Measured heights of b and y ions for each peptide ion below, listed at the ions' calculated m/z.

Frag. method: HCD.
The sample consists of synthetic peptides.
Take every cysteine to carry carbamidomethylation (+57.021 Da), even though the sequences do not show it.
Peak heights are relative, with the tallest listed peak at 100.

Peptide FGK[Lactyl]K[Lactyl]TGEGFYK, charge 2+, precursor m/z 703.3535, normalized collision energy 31
147.113	70	y1
205.097	8	b2
310.176	69	y2
350.669	1	y6(2+)
382.203	1	b6(2+)
405.213	30	b3
457.245	4	y3
475.235	3	b8(2+)
501.251	5	y8(2+)
514.266	13	y4
601.309	9	y9(2+)
605.329	3	b4
643.309	2	y5
700.330	24	y6
706.377	1	b5
763.398	1	b6
801.378	48	y7
949.463	100	b8
1001.494	25	y8
1096.531	1	b9
1201.610	2	y9
1258.631	2	y10

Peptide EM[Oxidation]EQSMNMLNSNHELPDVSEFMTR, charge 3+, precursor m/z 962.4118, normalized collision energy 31
175.119	26	y1
276.167	5	y2
277.085	47	b2
406.128	13	b3
407.207	8	y3
534.186	2	b4
541.253	17	y9(2+)
554.276	18	y4
621.218	3	b5
683.318	4	y5
730.846	19	y12(2+)
752.259	3	b6
770.350	22	y6
787.867	3	y13(2+)
831.383	11	y14(2+)
866.302	1	b7
869.419	42	y7
888.404	18	y15(2+)
944.947	29	y16(2+)
984.445	3	y8
1010.467	6	y17(2+)
1067.488	25	y18(2+)
1081.498	100	y9
1133.008	24	y19(2+)
1176.525	21	y20(2+)
1194.582	28	y10
1224.469	2	b10
1240.554	2	y21(2+)
1305.075	2	y22(2+)
1323.625	28	y11
1460.684	9	y12
1574.727	1	y13
1775.802	5	y15

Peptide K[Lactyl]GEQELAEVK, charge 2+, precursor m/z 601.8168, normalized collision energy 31
147.113	100	y1
246.181	46	y2
258.145	35	b2
375.224	13	y3
387.187	20	b3
414.709	3	b7(2+)
446.261	13	y4
515.246	4	b4
559.345	63	y5
688.388	14	y6
816.446	1	y7
828.410	8	b7
945.489	6	y8
957.452	5	b8
1002.510	36	y9

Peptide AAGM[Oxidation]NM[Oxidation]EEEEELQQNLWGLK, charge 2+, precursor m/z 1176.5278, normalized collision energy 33
147.113	35	y1
200.103	24	b3
317.218	77	y3
503.298	100	y4
616.382	34	y5
730.425	53	y6
986.542	45	y8
1099.626	35	y9
1357.711	38	y11
1486.754	35	y12
1615.796	47	y13

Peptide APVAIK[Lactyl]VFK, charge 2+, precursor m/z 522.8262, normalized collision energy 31
147.113	22	y1
169.097	80	b2
268.166	24	b3
294.181	17	y2
326.705	2	b6(2+)
339.203	19	b4
353.729	3	y5(2+)
389.247	2	y6(2+)
393.250	20	y3
438.781	1	y7(2+)
452.287	3	b5
487.308	63	y8(2+)
593.366	28	y4
706.450	25	y5
751.471	3	b7
777.487	100	y6
876.555	53	y7
973.608	11	y8

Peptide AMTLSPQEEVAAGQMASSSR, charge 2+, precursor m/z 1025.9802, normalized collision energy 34
175.119	14	y1
203.085	16	b2
262.151	4	y2
304.133	25	b3
349.183	3	y3
417.217	2	b4
436.215	12	y4
504.249	4	b5
507.252	11	y5
638.293	12	y6
766.351	8	y7
774.360	10	y15(2+)
823.373	35	y8
894.410	38	y9
965.447	60	y10
1064.515	30	y11
1157.551	2	b11
1193.558	28	y12
1322.600	27	y13
1450.659	8	y14
1547.712	100	y15
1634.744	30	y16
1747.828	3	y17

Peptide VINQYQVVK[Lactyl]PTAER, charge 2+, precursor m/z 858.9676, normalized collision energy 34
175.119	27	y1
213.160	24	b2
304.162	6	y2
327.203	18	b3
375.199	5	y3
455.261	15	b4
476.246	2	y4
573.299	100	y5
618.325	13	b5
746.383	6	b6
773.415	66	y6
845.452	5	b7
872.484	90	y7
971.552	66	y8
1099.611	86	y9
1262.674	65	y10
1390.733	10	y11
1504.775	13	y12

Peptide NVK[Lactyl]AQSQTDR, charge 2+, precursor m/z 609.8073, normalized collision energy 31
175.119	26	y1
214.119	29	b2
290.146	6	y2
307.169	1	b5(2+)
367.675	1	y6(2+)
391.194	12	y3
403.194	1	y7(2+)
414.235	42	b3
485.272	6	b4
503.252	18	y8(2+)
519.252	8	y4
552.786	3	y9(2+)
606.284	36	y5
613.330	1	b5
700.362	1	b6
734.343	43	y6
805.380	100	y7
828.421	1	b7
929.469	1	b8
1005.496	87	y8
1044.496	1	b9
1104.564	1	y9

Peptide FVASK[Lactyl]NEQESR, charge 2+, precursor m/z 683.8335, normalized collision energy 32
175.119	8	y1
247.144	75	b2
262.151	22	y2
318.181	16	b3
360.190	1	b6(2+)
381.672	1	y6(2+)
391.194	12	y3
405.213	1	b4
481.731	7	y7(2+)
519.252	16	y4
525.247	8	y8(2+)
553.262	1	b9(2+)
560.765	4	y9(2+)
605.329	1	b5
610.299	2	y10(2+)
648.295	16	y5
719.372	1	b6
762.338	47	y6
848.415	1	b7
962.454	19	y7
976.473	1	b8
1049.486	53	y8
1105.516	1	b9
1120.523	100	y9
1219.591	2	y10

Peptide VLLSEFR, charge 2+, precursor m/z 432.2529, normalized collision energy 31
175.119	20	y1
213.160	37	b2
322.187	20	y2
326.177	1	y5(2+)
326.244	1	b3
382.719	1	y6(2+)
413.276	1	b4
451.230	4	y3
538.262	42	y4
542.318	1	b5
651.346	100	y5
764.430	18	y6

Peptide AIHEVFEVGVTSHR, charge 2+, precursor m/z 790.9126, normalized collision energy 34
175.119	100	y1
322.187	37	b3
399.210	15	y3
451.230	22	b4
884.458	19	y8
1031.527	67	y9
1130.595	40	y10
1259.638	30	y11
1396.697	17	y12

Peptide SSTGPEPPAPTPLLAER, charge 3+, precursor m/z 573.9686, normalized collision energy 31
175.071	5	b2
175.119	100	y1
304.162	5	y2
333.140	3	b4
349.713	28	y6(2+)
375.199	7	y3
400.237	2	y7(2+)
448.764	3	y8(2+)
488.283	32	y4
532.809	8	y10(2+)
559.236	16	b6
581.335	29	y11(2+)
601.367	22	y5
656.289	5	b7
698.420	49	y6
753.341	3	b8
799.467	10	y7
824.378	11	b9
896.520	33	y8
967.557	3	y9
1022.479	5	b11
1064.610	3	y10
1290.705	2	y12

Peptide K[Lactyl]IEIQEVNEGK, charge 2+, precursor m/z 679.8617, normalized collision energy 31
147.113	47	y1
204.134	42	y2
314.207	67	b2
333.177	13	y3
407.221	7	b6(2+)
443.250	60	b3
447.220	41	y4
456.755	5	b7(2+)
458.740	2	y8(2+)
546.288	25	y5
556.334	5	b4
606.809	3	b10(2+)
675.331	34	y6
803.389	35	y7
813.435	5	b6
912.504	27	b7
916.473	31	y8
1045.516	100	y9
1158.600	18	y10